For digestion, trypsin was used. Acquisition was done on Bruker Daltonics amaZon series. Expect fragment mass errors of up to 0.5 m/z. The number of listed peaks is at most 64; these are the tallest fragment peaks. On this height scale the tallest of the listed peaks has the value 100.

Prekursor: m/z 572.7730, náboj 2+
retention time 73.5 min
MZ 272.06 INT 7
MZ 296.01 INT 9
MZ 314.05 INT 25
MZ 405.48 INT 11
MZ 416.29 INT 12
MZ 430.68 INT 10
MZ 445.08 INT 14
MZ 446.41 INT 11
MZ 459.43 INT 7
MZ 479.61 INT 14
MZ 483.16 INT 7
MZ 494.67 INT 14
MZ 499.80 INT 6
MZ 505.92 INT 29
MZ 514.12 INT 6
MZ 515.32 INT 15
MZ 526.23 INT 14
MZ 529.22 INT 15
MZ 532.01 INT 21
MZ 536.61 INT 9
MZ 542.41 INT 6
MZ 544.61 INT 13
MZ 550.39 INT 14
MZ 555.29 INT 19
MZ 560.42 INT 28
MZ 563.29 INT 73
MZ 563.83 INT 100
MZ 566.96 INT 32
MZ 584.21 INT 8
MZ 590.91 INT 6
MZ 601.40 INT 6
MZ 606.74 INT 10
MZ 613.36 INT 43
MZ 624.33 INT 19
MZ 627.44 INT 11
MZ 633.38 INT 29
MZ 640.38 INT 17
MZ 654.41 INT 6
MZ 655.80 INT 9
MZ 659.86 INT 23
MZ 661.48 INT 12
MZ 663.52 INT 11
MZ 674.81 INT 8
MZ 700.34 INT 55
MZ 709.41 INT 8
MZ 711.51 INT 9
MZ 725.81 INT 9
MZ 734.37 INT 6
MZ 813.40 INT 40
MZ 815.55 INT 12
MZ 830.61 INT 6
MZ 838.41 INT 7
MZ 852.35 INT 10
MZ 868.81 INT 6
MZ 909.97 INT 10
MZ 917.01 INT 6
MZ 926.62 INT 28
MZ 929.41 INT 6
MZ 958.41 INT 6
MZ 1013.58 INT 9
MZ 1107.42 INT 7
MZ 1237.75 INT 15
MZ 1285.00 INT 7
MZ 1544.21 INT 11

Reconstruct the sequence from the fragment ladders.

Precursor: m/z 572.7730; charge: 2+; neutral mass: 1143.531 Da.

With water plus a proton (19.018) as the starting point, the y ladder from the C-terminus reads:
y 526.23: +507.21 = a gap, left open
y 613.36: +87.13 = S
y 700.34: +86.98 = S
y 813.40: +113.06 = L/I
y 926.62: +113.22 = L/I
y 1013.58: +86.96 = S
The last y ion falls 130.96 short of MH+, which corresponds to M

We read the b series from the N-terminus, starting from a proton (1.007):
b 445.08: +444.07 = a gap, left open
b 734.37: +289.29 = a gap, perhaps C(+57.02) + E
Subtract the last b ion from the whole peptide (MH+, less water): 392.16 = a gap, left open

Between the cleavages of b 734.37 and y 526.23, by the precursor mass: 115.05 = D

Sequence with mass gaps: MSLLSSD[gap 392.16]. Any L could be I.

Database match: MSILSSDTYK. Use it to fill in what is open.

Gap 392.16 -> TYK (392.206)
Whole peptide: calculated 1143.548 Da, measured 1143.531.

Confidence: secure
Peak annotations:
- 526.23: y4+
- 613.36: y5+ +S
- 700.34: y6+ +S
- 813.40: y7+ +L
- 926.62: y8+ +I
- 1013.58: y9+ +S
- 445.08: b4+
- 734.37: b7+ +SSD
- 314.05: b3-H2O+
- 514.12: b5-H2O+
- 601.40: b6-H2O+
- 563.83: precursor-H2O++